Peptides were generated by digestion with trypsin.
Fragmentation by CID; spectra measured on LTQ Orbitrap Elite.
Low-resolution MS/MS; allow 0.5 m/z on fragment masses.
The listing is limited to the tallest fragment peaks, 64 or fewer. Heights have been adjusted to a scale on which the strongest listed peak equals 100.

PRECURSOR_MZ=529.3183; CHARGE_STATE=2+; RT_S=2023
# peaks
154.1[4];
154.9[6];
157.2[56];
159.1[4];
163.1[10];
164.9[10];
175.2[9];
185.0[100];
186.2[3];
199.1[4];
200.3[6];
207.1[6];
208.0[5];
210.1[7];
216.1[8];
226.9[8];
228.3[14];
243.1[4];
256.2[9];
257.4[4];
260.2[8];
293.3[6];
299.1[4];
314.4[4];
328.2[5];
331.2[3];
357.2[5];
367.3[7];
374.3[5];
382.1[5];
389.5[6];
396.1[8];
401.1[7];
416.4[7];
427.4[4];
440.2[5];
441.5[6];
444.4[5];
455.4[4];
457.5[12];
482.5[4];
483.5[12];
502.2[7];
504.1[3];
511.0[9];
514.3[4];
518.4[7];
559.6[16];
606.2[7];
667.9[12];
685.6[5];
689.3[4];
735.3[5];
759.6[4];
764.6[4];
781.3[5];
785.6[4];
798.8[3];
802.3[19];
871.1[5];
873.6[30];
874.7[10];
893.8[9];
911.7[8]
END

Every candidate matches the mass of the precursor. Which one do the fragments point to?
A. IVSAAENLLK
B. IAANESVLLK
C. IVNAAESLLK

B (IAANESVLLK). Counting the matched b and y ions gives 4 for A, 9 for B and 4 for C.

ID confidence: 0.98
Peak assignments:
mz,ion
157.2,a2
185.0,b2
228.3,a3
256.2,b3
260.2,y2
455.4,y4-NH3
559.6,y5
781.3,b8-NH3
802.3,y7
873.6,y8
874.7,y8 isotope